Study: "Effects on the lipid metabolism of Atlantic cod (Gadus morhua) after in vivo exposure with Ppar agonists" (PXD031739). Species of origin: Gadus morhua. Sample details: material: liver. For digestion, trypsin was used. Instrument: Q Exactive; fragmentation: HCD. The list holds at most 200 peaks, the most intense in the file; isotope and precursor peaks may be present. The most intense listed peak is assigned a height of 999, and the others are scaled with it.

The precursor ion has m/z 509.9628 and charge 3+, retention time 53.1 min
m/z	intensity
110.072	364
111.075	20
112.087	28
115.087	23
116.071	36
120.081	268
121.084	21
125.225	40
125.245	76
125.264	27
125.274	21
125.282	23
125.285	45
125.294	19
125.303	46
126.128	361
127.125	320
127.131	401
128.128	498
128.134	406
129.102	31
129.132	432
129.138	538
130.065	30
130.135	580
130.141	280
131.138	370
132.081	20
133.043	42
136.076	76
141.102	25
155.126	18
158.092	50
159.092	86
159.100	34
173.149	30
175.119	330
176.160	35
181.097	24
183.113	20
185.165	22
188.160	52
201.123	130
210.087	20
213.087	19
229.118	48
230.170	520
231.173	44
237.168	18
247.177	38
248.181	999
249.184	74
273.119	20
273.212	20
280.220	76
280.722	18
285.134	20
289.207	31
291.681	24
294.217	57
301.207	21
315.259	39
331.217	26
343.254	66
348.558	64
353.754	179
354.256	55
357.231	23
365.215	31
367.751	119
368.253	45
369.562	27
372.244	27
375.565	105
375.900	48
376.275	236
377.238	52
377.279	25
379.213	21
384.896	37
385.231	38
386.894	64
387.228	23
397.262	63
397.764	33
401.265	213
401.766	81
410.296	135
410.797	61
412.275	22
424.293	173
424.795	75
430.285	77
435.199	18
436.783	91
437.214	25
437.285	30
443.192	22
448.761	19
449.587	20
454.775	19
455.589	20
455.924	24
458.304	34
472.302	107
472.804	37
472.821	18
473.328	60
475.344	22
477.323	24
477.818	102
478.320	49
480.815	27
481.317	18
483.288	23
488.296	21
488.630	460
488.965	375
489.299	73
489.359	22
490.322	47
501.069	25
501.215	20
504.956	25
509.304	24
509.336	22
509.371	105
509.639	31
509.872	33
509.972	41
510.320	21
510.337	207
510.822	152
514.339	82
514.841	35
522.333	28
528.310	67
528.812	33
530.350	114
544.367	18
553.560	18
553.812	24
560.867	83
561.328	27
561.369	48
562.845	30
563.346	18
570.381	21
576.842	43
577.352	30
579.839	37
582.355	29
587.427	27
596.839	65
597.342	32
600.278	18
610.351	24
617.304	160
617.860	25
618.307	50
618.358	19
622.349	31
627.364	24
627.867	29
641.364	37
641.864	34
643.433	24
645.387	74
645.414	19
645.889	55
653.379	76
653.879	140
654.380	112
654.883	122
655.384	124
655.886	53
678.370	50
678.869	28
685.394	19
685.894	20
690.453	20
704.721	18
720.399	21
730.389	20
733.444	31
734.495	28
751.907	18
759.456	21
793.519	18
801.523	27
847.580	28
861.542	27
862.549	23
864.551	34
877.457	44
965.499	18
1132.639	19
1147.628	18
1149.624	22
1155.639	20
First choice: (+229.16)-K(+229.16)FLPM(+15.99)FDR
Chance of being right: 0.80
Measured neutral mass: 1526.867 Da
Annotated peaks:
y1: 175.119
y3: 437.214
b1: 587.427
b1²⁺: 294.217
b2: 734.495
b2²⁺: 367.751
b3: 847.580
b3²⁺: 424.293
b4²⁺: 472.821
y1-NH3: 158.092
y2-NH3: 273.119
y5-CH4SO: 617.304
y6-CH4SO: 730.389
y7-CH4SO: 877.457
precursor-CH4SO³⁺: 488.630
imm(R-NH3): 112.087
imm(F): 120.081
whole tag: 230.170
reporter: 126.128
reporter: 127.125
reporter: 127.131
reporter: 128.128
reporter: 128.134
reporter: 129.132
reporter: 129.138
reporter: 130.135
reporter: 130.141
reporter: 131.138
imm(F) isotope: 121.084
whole tag isotope: 231.173
b2²⁺ isotope: 368.253
b3²⁺ isotope: 424.795
precursor-CH4SO³⁺ isotope: 488.965
precursor-CH4SO³⁺ 2nd isotope: 489.299
y5-CH4SO isotope: 618.307